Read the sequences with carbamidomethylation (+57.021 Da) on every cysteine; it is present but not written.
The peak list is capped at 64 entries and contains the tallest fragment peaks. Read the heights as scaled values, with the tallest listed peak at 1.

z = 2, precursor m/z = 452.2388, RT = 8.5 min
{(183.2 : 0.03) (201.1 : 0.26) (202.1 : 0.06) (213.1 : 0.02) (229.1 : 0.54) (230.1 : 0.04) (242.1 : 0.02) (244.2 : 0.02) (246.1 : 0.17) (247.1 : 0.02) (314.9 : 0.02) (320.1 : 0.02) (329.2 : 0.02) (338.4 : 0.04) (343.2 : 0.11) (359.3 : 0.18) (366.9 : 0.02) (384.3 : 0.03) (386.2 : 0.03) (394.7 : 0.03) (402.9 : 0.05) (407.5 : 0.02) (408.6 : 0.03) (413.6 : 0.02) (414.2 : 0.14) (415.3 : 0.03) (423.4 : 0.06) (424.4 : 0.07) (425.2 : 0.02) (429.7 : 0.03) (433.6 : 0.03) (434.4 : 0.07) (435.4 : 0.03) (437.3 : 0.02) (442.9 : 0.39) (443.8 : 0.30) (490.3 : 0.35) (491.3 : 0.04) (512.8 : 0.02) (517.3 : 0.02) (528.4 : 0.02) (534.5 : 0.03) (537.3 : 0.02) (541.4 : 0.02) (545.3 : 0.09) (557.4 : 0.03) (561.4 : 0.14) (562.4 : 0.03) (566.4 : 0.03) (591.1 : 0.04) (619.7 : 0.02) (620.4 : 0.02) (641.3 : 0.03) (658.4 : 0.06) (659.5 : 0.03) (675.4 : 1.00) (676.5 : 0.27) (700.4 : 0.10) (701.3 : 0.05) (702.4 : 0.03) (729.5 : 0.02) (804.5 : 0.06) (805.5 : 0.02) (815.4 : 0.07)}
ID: VENAMIAR (confidence 99%)
Modifications: none
Monoisotopic mass: 902.4644 Da
Precursor mass error: -1.5 ppm
Intensity explained: 69%
Bond coverage: 6 of 7
Source protein: Cytochrome C oxidase subunit IV (PMID:12467979) (trCOIV, Q4GYG7)
Organism: Trypanosoma brucei
What each peak is: 201.1 a2 | 229.1 b2 | 246.1 y2 or y4 2+ | 343.2 b3 | 359.3 y3 | 386.2 a4 | 414.2 b4 | 415.3 b4 isotope | 442.9 parent-H2O 2+ | 490.3 y4 | 491.3 y4 isotope | 517.3 a5 | 545.3 b5 | 561.4 y5 | 562.4 y5 isotope | 641.3 b6-NH3 | 675.4 y6 | 676.5 y6 isotope | 729.5 b7 | 804.5 y7 | 805.5 y7 isotope

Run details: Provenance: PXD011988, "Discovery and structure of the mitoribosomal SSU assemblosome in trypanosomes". Species: Trypanosoma brucei brucei TREU927. Experimental condition: strain: TREU927; material: affinity-purified mitoribosomal small subunit assembly intermediate. Cleavage enzyme: trypsin. Measured on LTQ Orbitrap Elite. MS2 resolution: low (0.5 m/z tolerance).